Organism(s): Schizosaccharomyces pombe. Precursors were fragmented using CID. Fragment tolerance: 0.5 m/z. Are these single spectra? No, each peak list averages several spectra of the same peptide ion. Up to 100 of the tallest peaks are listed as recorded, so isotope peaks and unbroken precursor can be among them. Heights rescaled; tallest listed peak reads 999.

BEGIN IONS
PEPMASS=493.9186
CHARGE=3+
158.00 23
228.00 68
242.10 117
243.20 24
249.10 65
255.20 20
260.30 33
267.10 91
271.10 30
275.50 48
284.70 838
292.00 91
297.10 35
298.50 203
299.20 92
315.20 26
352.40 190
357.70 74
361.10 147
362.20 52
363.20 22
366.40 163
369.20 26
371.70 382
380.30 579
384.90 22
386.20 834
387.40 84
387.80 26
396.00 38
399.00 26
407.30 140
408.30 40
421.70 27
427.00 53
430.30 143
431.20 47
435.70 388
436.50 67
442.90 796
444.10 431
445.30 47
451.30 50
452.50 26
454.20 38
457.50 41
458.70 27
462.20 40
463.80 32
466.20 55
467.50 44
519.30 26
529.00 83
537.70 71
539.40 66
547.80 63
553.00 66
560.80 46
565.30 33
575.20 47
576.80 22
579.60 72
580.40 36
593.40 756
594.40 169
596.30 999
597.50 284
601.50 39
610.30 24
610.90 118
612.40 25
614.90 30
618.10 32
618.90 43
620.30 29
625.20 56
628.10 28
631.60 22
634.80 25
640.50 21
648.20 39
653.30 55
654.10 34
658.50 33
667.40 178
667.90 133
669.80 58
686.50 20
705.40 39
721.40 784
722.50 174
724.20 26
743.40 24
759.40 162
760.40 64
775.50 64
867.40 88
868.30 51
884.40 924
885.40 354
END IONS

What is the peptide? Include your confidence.
DRNPLYQWM(ox)IK (prob. 99%)

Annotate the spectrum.
m/z 242.10: b4^2
m/z 260.30: y2
m/z 298.50: b5^2
m/z 361.10: y5^2
m/z 369.20: b3-NH3
m/z 380.30: b6^2
m/z 386.20: b3
m/z 387.40: b3 isotope
m/z 407.30: y3
m/z 408.30: y3 isotope
m/z 442.90: y6^2
m/z 593.40: y4
m/z 594.40: y4 isotope
m/z 596.30: b5
m/z 610.90: b9^2
m/z 667.40: b10^2
m/z 721.40: y5
m/z 722.50: y5 isotope
m/z 759.40: b6
m/z 760.40: b6 isotope
m/z 867.40: y6-NH3
m/z 868.30: y6-NH3 isotope
m/z 884.40: y6
m/z 885.40: y6 isotope

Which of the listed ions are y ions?
y2, y3, y4, y5 and y6.

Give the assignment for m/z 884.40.
It is y6 at m/z 884.40: the last 6 residues (YQWMIK), charge 1+.